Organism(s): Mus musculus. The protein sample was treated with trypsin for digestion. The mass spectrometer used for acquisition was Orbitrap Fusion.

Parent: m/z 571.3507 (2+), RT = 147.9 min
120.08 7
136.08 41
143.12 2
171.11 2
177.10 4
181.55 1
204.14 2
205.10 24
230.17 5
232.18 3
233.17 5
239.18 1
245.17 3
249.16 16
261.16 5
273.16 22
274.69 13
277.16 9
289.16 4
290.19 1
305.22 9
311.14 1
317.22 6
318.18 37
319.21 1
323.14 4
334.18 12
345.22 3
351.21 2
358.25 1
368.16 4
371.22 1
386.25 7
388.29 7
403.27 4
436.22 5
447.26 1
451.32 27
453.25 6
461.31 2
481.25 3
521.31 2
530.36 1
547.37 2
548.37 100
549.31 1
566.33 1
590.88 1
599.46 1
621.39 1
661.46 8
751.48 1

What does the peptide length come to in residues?
The peptide has 7 residues.

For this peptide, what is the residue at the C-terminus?
Lysine, written K.

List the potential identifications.
FGLYLPK[TMTpro]
Estimated probability: 95%
Also possible: n/a

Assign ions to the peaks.
120.08 immonium F, 136.08 immonium Y, 143.12 int(GL-CO), 171.11 int(GL), 177.10 a2, 205.10 b2, 249.16 int(LY-CO), 277.16 int(LY), 290.19 a3, 305.22 whole tag, 318.18 b3, 334.18 int(GLY), 447.26 int(GLYL), 451.32 y1, 453.25 a4, 481.25 b4, 548.37 y2, 661.46 y3

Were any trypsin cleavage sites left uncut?
None were missed.

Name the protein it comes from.
Electrogenic aspartate/glutamate antiporter SLC25A12, mitochondrial (Slc25a12, Q8BH59), residues 653 to 659.